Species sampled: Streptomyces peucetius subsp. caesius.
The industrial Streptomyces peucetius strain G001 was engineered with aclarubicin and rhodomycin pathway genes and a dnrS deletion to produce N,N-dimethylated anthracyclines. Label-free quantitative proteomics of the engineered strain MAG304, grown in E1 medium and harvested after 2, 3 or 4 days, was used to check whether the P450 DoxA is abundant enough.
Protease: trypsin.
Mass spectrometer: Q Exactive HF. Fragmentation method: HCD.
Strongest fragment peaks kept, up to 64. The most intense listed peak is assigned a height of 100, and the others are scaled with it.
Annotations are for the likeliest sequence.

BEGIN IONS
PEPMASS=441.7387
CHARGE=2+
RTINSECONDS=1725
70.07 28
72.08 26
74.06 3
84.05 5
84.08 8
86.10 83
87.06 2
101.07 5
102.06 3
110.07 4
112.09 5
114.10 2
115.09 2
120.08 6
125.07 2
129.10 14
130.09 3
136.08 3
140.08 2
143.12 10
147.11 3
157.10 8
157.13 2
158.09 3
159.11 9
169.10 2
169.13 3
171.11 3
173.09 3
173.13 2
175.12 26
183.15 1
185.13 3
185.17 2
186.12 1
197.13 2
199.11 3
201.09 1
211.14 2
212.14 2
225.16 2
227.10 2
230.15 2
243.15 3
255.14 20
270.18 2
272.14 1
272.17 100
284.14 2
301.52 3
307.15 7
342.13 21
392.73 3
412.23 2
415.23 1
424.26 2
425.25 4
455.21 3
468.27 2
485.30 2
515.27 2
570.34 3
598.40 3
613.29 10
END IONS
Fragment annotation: 70.07 [imm. P] | 72.08 [imm. V] | 84.05 [imm. E-H2O] | 86.10 [imm. L/I] | 102.06 [imm. E] | 112.09 [imm. R-NH3] | 129.10 [a2] | 143.12 [int. GL-CO] | 157.10 [b2] | 158.09 [y1-NH3] | 171.11 [int. GL] | 175.12 [y1] | 183.15 [int. LP-CO] | 199.11 [int. PE-CO] | 211.14 [int. LP] | 227.10 [int. PE] | 255.14 [y2-NH3] | 270.18 [b3] | 272.17 [y2] | 307.15 [y5²⁺] | 342.13 [int. PED] | 455.21 [int. LPED] | 613.29 [y5]
Call: VGLPEDPR [likely, 75%]
Neutral mass: 881.463 Da